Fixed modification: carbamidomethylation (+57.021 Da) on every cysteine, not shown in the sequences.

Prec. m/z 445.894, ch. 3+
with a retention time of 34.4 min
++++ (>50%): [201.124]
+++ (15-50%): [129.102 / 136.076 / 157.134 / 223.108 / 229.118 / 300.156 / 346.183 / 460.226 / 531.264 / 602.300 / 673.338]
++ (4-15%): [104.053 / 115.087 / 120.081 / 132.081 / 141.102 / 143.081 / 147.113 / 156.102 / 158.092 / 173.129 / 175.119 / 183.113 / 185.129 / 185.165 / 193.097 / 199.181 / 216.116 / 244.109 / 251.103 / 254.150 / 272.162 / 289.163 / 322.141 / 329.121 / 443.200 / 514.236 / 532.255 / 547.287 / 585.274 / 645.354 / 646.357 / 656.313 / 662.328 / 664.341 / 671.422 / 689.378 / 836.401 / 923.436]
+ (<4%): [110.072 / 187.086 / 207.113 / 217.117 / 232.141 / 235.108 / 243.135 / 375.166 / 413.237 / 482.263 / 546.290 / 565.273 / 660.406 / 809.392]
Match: DIALSYAAANGGGR, near certain
Modifications: none | Chemical formula: C56H90N18O20 | Intensity explained: 72% | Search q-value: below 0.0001 | Residues the ladder does not order: D1-I2
Peak identities:
- int. AA-CO, 115.087
- immonium Y, 136.076
- int. AA, 143.081
- int. IA-CO, 157.134
- y1-NH3, 158.092
- y1, 175.119
- int. IA, 185.129
- a2, 201.124
- int. YA-CO, 207.113
- int. SY-CO, 223.108
- b2, 229.118
- y2, 232.141
- int. YA, 235.108
- int. SY, 251.103
- a3, 272.162
- y3, 289.163
- b3, 300.156
- int. SYA, 322.141
- y4, 346.183
- b4, 413.237
- y5-NH3, 443.200
- y5, 460.226
- b5-H2O, 482.263
- y6-NH3, 514.236
- y6, 531.264
- y7-NH3, 585.274
- y7, 602.300
- y8-NH3, 656.313
- y8, 673.338
- y9, 836.401
- y10, 923.436

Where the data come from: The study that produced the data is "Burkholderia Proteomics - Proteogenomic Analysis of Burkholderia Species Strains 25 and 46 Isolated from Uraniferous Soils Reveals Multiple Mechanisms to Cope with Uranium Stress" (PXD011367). organism=Burkholderia sp. H5.7(2011). Cell pellets lysed in SDS buffer with freeze-thaw and bead beating; SDS-PAGE lanes cut into four sections, in-gel trypsin digestion; nanoLC C18 60 min gradient, Q Exactive HF data-dependent MS/MS; three technical replicates. Sample details: strain: SRS-46; genome: SAMN08567954; material: cells; treatment: untreated (no uranium); dose: 0 µM uranium; time: 1 day; medium: 4 M medium with 0.04% yeast extract. The proteins had been digested by trypsin.